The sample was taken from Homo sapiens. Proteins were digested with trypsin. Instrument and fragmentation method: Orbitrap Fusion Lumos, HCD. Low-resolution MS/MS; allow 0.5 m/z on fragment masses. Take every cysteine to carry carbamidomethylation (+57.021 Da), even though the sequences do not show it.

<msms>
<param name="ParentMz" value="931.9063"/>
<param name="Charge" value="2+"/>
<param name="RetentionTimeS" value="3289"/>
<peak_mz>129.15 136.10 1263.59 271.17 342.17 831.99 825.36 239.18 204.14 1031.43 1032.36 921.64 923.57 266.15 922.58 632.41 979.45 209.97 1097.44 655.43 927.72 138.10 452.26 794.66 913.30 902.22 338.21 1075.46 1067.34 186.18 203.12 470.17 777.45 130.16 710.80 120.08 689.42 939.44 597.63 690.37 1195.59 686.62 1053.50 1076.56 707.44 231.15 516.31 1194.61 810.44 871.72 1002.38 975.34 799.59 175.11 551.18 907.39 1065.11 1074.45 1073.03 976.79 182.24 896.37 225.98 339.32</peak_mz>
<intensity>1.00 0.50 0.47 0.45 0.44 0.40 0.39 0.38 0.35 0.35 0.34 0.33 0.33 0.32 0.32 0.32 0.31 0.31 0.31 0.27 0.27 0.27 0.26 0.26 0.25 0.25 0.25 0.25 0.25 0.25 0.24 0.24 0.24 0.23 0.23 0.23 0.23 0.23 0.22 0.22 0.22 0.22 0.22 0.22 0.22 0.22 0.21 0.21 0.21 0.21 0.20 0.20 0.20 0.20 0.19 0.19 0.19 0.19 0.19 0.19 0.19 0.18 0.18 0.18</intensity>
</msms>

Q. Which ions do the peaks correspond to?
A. 136.10 (Imm-Y); 182.24 (y1+); 239.18 (y2+); 271.17 (b3+); 338.21 (y3+); 342.17 (b4+); 452.26 (b5-H2O+); 470.17 (b5+); 655.43 (b7+); 1031.43 (b10+); 1194.61 (b11+); 1263.59 (b12-H2O+)

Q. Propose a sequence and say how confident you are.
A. AAQAQGQSCEYSLMVGY
How sure: 99%

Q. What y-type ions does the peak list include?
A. y1, y2 and y3.

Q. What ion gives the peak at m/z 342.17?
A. That's b4+ at m/z 342.17, in other words the first 4 residues (AAQA), charge 1+.